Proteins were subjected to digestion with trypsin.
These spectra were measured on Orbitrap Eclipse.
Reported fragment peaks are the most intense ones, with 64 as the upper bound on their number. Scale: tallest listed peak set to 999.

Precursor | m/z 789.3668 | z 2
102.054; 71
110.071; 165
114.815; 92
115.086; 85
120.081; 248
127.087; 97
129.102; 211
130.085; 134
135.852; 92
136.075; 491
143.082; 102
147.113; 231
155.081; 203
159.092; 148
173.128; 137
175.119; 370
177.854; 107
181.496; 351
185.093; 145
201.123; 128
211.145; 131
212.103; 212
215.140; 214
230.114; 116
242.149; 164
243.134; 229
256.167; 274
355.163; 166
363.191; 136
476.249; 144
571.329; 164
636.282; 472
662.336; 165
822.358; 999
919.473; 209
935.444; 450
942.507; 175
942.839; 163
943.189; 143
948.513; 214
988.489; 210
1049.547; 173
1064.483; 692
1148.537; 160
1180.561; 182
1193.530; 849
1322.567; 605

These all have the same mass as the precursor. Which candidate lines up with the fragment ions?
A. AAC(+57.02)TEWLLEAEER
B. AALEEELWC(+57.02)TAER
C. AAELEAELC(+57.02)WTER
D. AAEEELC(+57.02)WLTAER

B

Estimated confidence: 99%
Annotation:
  175.119 y1
  476.249 y4
  636.282 y5
  822.358 y6
  935.444 y7
  1064.483 y8
  1193.530 y9
  1322.567 y10
  143.082 b2
  256.167 b3
  115.086 a2
  215.140 int(LE-CO)
  243.134 int(LE)
  102.054 imm(E)
  159.092 imm(W)